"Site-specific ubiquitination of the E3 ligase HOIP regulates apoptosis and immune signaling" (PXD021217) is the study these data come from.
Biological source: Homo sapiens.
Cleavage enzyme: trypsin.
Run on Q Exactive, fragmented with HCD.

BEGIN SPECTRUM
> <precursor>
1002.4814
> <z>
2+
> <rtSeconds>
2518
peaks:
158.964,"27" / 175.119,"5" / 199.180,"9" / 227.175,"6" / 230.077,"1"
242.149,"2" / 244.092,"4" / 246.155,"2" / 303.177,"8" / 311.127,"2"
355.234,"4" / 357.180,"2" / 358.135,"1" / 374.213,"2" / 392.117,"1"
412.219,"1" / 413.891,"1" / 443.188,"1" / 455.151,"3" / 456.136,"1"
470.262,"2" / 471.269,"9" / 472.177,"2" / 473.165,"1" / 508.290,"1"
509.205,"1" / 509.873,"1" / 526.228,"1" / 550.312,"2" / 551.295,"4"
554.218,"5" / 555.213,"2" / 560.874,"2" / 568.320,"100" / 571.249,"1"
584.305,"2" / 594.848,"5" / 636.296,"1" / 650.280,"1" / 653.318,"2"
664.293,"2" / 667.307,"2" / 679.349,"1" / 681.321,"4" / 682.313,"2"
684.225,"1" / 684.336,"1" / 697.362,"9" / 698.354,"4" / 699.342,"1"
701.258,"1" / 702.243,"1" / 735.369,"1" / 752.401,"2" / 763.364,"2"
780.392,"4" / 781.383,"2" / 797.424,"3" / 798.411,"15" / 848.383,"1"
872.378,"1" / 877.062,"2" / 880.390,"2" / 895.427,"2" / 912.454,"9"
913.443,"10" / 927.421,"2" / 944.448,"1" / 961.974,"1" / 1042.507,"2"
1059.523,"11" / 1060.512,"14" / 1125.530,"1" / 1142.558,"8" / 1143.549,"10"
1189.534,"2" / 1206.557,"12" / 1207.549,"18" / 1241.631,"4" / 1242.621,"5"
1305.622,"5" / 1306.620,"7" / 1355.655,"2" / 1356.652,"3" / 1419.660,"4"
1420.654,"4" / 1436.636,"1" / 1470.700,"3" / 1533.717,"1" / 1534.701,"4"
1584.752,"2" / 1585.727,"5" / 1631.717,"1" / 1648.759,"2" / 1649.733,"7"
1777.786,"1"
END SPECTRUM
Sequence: LLQDNNVM(+15.99)FN(+0.98)TEPPAGAR
Probability: 0.70
Lower-ranked matches: LLQDNN(+0.98)VM(+15.99)FNTEPPAGAR, probability 0.30
Organism: Homo sapiens | Observed mass: 2002.948 Da
Assignments, taking the likeliest candidate: [(175.119, "y1"), (199.180, "a2"), (227.175, "b2"), (230.077, "DN internal"), (242.149, "LQ internal"), (244.092, "QD internal"), (246.155, "y2"), (303.177, "y3"), (355.234, "b3"), (357.180, "LQD internal"), (358.135, "QDN internal"), (374.213, "y4"), (443.188, "DNNV internal"), (470.262, "b4"), (471.269, "y5"), (472.177, "QDNN internal"), (509.205, "VM(+15.99)FN(+0.98) internal"), (551.295, "y6-NH3"), (568.320, "y6"), (584.305, "b5"), (679.349, "y7-H2O"), (681.321, "b6-NH3"), (697.362, "y7"), (698.354, "b6"), (780.392, "b7-NH3"), (781.383, "y8-NH3"), (797.424, "b7"), (798.411, "y8"), (880.390, "y16-H2O++"), (895.427, "y9-H2O"), (913.443, "y9"), (927.421, "b8-NH3"), (944.448, "b8"), (1042.507, "y10-H2O"), (1060.512, "y10"), (1143.549, "y11-CH4SO"), (1189.534, "b10-NH3"), (1206.557, "b10"), (1207.549, "y11"), (1242.621, "y12-CH4SO"), (1306.620, "y12"), (1356.652, "y13-CH4SO"), (1420.654, "y13"), (1436.636, "b12"), (1470.700, "y14-CH4SO"), (1533.717, "b13"), (1534.701, "y14"), (1585.727, "y15-CH4SO"), (1631.717, "y15-H2O"), (1649.733, "y15"), (1777.786, "y16")]